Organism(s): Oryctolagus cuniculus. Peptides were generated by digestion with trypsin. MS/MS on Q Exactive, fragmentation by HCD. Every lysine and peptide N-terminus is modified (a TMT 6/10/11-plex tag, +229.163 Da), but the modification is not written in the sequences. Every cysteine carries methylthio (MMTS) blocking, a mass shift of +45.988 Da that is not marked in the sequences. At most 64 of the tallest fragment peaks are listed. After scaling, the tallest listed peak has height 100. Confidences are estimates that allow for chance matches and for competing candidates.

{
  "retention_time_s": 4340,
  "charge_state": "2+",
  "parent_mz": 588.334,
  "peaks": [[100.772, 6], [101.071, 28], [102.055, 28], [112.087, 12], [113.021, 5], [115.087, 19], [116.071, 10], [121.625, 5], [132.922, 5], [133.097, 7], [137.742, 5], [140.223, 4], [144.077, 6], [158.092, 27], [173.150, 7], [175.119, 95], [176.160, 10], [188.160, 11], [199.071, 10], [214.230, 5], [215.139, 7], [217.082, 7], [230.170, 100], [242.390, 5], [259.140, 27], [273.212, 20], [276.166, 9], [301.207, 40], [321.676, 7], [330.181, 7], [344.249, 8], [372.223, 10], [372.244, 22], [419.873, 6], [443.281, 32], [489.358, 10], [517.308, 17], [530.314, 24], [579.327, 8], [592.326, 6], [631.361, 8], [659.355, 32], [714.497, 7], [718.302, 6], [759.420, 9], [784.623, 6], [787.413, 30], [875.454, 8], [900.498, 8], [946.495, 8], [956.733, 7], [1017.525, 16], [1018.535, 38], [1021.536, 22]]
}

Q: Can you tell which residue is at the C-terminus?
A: R, that is, arginine.

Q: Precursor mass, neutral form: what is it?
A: 1174.653 Da [(m/z − 1.00728) × 2].

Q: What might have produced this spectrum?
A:
- AAASEQLTR, very strong

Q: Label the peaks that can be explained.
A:
intact tag 230.170
y1 175.119
b1 301.207
b5 659.355
b3 443.281
b6 787.413
imm Q 101.071
imm E 102.055
y1-17 158.092
y2-17 259.140
b4 530.314
b2 372.244
a1 273.212
y4 517.308
imm R-17 112.087
y3-17 372.223
int(SE-18) 199.071
a6 759.420
y2 276.166
b7 900.498
y8 875.454
a5 631.361
a2 344.249
p-18^2 579.327
int(SE) 217.082
int(LT) 215.139

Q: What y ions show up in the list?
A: y1, y2, y4 and y8.